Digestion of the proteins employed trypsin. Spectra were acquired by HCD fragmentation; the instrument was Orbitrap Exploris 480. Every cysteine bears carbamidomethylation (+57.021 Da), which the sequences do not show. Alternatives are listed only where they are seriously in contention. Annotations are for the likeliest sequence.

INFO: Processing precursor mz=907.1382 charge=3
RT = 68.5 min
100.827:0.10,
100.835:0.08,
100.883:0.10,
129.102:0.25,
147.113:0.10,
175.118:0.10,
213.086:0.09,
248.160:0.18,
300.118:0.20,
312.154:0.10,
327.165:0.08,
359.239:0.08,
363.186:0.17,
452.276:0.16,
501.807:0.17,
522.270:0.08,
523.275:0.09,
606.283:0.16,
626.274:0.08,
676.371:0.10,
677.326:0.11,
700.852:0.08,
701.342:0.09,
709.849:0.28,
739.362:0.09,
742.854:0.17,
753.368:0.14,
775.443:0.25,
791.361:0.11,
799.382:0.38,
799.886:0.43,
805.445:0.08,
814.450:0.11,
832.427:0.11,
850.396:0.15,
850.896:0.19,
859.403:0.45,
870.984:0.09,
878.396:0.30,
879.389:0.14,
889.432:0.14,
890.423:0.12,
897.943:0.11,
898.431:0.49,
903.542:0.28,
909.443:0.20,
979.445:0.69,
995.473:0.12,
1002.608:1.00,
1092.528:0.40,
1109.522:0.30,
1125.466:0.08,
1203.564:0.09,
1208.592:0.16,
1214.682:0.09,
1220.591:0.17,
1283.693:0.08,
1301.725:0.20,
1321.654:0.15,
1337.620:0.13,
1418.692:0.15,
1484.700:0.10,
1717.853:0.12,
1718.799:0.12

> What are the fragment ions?
y1 = 147.11; y2 = 248.16; y3 = 363.19; y5 = 606.28; y6 = 677.33; y7 = 791.36; y8 = 878.40; y9 = 979.45; y10 = 1092.53; y11 = 1220.59; y12 = 1321.65; y13 = 1418.69; y13^2 = 709.85; y14^2 = 753.37; y16^2 = 859.40; b8 = 903.54; b8^2 = 452.28; b9 = 1002.61; b9^2 = 501.81; b11 = 1214.68; b12 = 1301.73; b15^2 = 814.45; b16^2 = 870.98; y1-H2O = 129.10; y11-NH3 = 1203.56; y13-H2O^2 = 700.85; y13-NH3^2 = 701.34; y16-H2O^2 = 850.40; y16-NH3^2 = 850.90; b12-H2O = 1283.69; b15-H2O^2 = 805.45; internal PD = 213.09; internal PDS = 300.12; internal VPD = 312.15; internal PTQ = 327.17; internal PDSPTQ = 626.27

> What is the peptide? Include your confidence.
  VKPHQVTLVPDSPTQLTSNAGWDTK (99%)

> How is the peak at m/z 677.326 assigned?
m/z 677.326 is due to y6, that is, the last 6 residues (AGWDTK), charge 1+.